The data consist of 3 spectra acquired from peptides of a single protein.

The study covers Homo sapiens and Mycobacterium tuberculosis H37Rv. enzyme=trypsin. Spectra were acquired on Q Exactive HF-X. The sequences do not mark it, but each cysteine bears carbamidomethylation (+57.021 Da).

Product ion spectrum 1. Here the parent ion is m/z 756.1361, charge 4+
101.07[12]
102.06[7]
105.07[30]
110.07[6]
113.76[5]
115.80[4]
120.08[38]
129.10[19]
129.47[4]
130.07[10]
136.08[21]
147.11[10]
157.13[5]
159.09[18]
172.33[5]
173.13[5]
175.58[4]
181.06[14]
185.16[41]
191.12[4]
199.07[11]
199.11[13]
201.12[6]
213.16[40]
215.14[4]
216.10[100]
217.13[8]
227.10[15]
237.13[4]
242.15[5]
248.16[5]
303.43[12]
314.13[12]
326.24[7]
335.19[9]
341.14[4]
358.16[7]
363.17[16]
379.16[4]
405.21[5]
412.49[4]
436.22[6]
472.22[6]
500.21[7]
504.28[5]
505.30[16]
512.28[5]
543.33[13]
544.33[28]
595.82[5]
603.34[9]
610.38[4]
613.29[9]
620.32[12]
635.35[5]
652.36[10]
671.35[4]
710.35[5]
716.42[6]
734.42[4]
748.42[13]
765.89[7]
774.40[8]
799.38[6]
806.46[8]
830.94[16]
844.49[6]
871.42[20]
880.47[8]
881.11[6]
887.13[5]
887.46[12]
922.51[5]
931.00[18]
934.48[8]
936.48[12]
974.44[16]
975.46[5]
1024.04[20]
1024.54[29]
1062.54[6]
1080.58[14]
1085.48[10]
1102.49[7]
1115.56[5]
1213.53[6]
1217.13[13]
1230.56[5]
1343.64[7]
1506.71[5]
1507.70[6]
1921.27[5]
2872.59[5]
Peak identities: imm(Q) 101.07 | imm(E) 102.06 | imm(F) 120.08 | y1-18 129.10 | y1 147.11 | imm(W) 159.09 | b2-17 199.07 | b2 216.10 | y2 248.16 | int(PES) 314.13 | y3 335.19 | int(IED) 358.16 | b3 363.17 | int(PESW) 500.21 | y5 505.30 | y11^2+ 595.82 | int(PESWL) 613.29 | y6 620.32 | y12^2+ 652.36 | y7 748.42 | y14-17^2+ 765.89 | y14^2+ 774.40 | int(PESWLW) 799.38 | y15^2+ 830.94 | y16^2+ 880.47 | y23^3+ 887.13 | y23^3+ isotope 887.46 | y17^2+ 931.00 | y9 934.48 | b8 975.46 | y18^2+ 1024.04 | y18^2+ isotope 1024.54 | y10 1062.54 | y19^2+ 1080.58 | y21^2+ 1217.13 | b11-18 1343.64
First choice: SQFPESWLWTVIEDLKQADKN[Deamidated]GISTK
Certainty: 99%

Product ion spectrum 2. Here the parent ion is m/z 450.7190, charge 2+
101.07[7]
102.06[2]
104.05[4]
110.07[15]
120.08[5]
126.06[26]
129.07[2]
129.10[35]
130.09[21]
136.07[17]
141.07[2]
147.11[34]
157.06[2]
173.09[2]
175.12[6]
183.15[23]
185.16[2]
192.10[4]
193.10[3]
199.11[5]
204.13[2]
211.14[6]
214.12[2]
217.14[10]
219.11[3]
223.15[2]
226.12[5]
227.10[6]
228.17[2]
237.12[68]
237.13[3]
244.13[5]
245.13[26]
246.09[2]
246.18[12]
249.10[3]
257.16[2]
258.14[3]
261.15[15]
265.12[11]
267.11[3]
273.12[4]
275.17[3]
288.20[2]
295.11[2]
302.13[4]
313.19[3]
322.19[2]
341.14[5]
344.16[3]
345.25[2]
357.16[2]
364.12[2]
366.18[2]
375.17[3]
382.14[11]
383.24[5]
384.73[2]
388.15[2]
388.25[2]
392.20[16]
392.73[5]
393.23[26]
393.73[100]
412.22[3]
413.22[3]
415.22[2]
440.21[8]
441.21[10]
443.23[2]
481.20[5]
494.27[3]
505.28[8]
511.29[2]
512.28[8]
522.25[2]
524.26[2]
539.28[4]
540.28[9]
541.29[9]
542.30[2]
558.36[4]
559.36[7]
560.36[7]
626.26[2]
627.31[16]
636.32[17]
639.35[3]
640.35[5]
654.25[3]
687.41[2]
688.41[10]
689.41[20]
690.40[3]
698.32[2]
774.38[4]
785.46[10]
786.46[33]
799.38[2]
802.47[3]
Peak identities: imm(M) 104.05 | y1-18 129.10 | y1-17 130.09 | imm(Y) 136.07 | y1 147.11 | a2 237.12 | y2-17 244.13 | y2 261.15 | b2 265.12 | y3-17 375.17 | y3 392.20 | y4 505.28 | y5 636.32 | y6 799.38
First choice: TYMIMNK
Certainty: 99%

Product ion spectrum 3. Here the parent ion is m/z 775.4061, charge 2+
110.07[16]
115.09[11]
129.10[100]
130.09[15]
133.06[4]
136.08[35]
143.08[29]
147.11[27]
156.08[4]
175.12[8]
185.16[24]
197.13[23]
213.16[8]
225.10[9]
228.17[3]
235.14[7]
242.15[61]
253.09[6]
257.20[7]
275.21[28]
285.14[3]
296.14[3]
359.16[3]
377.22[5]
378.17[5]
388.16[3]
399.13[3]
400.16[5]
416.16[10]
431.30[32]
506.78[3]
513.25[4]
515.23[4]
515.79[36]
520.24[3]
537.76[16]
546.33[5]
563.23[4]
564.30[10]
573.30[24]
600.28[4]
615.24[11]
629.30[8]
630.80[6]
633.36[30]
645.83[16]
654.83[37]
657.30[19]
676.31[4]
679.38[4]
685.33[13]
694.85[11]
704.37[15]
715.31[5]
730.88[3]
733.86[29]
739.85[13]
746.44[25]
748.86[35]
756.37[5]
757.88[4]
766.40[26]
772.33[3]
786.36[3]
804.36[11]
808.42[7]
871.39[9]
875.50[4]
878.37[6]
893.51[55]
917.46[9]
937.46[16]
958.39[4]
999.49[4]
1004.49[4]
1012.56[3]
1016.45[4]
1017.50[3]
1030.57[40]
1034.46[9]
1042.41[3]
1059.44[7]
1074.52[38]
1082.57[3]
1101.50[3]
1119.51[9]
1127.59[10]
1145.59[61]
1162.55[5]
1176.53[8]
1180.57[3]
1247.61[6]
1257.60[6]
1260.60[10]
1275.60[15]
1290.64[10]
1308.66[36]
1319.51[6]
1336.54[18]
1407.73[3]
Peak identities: imm(H) 110.07 | a2 115.09 | y1-18 129.10 | y1-17 130.09 | imm(Y) 136.08 | b2 143.08 | y1 147.11 | int(N[Deamidated]H-28) 225.10 | int(VK) 228.17 | b3 242.15 | int(N[Deamidated]H) 253.09 | y2-18 257.20 | y2 275.21 | int(HF) 285.14 | int(SDGV) 359.16 | int(VYN[Deamidated]) 378.17 | int(N[Deamidated]HF) 400.16 | int(YN[Deamidated]H) 416.16 | y4 431.30 | y9-18^2+ 506.78 | int(N[Deamidated]HFI) 513.25 | int(VYN[Deamidated]H) 515.23 | y9^2+ 515.79 | b5 520.24 | y5 546.33 | int(YN[Deamidated]HF) 563.23 | y10-18^2+ 564.30 | y10^2+ 573.30 | b12-18^2+ 629.30 | y6 633.36 | y11-18^2+ 645.83 | y11^2+ 654.83 | b6 657.30 | y12^2+ 704.37 | y13-18^2+ 730.88 | y7 746.44 | parent-18^2+ 766.40 | b7-18 786.36 | b7 804.36 | y8-18 875.50 | y8 893.51 | b8 917.46 | b9 1004.49 | y9-18 1012.56 | y9 1030.57 | b10-18 1101.50 | b10 1119.51 | y10-18 1127.59 | y10 1145.59 | b11 1176.53 | a12 1247.61 | b12-18 1257.60 | b12 1275.60 | y11-18 1290.64 | y11 1308.66 | y12 1407.73
First choice: AAVYN[Deamidated]HFISDGVKK
Certainty: 99%

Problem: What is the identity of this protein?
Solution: Complement C3 (C3, Q2UVX4, Bos taurus).